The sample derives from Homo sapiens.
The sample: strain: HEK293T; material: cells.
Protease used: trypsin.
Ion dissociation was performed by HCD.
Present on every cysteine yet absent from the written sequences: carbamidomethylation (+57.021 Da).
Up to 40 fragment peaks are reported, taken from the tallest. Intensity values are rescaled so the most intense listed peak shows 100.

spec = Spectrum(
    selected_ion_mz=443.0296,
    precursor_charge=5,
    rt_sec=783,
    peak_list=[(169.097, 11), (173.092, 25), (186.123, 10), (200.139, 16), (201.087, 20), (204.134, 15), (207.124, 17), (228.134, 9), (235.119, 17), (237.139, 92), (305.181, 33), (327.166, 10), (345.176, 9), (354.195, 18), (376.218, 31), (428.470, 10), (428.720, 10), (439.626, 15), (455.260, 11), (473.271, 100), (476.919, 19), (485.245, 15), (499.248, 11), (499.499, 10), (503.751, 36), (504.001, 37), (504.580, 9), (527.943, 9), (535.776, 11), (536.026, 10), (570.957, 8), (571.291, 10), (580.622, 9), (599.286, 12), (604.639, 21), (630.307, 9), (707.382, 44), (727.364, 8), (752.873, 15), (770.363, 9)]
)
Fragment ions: 204.134 is y2 +GK, 305.181 is y3 +T, 376.218 is y4 +A, 473.271 is y5 +P, 237.139 is y5^2, 707.382 is y7 +PH, 354.195 is y7^2, 599.286 is y12^2, 727.364 is y15^2 +AGK, 485.245 is y15^3, 527.943 is y16^3 +K, 570.957 is y17^3 +E, 604.639 is y18^3 +T, 200.139 is b2 +AK, 630.307 is b6, 752.873 is b15^2, 186.123 is y2-H2O, 455.260 is y5-H2O, 228.134 is y5-H2O^2, 439.626 is precursor-NH3^5, 169.097 is internal-PA, 173.092 is internal-AT, 201.087 is internal-AE, 207.124 is internal-PH-CO, 235.119 is internal-PH, 327.166 is internal-PATG, 571.291 is y17^3+i
Shortlist:
1) AKAETEKAGKTGNSMPHPATGK - 0.99
Modifications: none
Calculated monoisotopic mass: 2210.1114 Da
Mass error: +0.1 ppm
Explained intensity: 76%
Bond coverage: 11 of 21
Taxon: Homo sapiens
Neutral mass: 2210.112 Da
Residues whose order the peaks leave open: A1-K2, A3-E4, A8-K10, T11-M15, P16-H17, G21-K22